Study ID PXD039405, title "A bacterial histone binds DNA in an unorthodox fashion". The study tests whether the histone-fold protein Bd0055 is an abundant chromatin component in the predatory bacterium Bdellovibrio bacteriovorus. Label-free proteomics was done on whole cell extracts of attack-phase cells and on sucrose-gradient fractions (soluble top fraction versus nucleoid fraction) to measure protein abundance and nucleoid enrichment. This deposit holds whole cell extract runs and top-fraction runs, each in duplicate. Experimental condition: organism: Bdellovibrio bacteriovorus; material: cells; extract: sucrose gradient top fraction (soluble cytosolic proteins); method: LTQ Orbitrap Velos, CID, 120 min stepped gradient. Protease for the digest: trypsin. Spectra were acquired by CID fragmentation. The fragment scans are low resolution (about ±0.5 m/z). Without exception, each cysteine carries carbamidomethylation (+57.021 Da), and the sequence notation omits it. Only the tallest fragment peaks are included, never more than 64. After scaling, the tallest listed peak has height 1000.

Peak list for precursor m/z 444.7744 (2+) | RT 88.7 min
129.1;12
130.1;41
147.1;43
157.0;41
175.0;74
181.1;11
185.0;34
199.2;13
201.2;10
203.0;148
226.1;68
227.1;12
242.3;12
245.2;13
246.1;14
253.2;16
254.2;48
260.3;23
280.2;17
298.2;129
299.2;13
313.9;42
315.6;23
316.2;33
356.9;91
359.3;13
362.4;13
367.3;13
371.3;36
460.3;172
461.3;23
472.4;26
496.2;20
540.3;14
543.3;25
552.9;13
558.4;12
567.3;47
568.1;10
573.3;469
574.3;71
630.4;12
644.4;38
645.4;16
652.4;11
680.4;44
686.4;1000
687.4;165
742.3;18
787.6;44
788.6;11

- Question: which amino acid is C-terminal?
  Lysine, K.

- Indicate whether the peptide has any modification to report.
  No, nothing to report.

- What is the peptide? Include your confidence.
  TTLIEALK
Est. probability: 0.99

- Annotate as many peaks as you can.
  {"686.4": "y6", "573.3": "y5", "460.3": "y4", "687.4": "y6 M+1", "203.0": "b2", "298.2": "b3-H2O", "175.0": "a2", "574.3": "y5 M+1", "787.6": "y7", "147.1": "y1", "130.1": "y1-NH3", "185.0": "b2-H2O", "316.2": "b3", "461.3": "y4 M+1", "260.3": "y2", "788.6": "y7 M+1"}

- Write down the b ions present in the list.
  b2 and b3.

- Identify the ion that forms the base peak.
  At m/z 686.4 the ion is y6, which denotes the last 6 residues (LIEALK), charge 1+.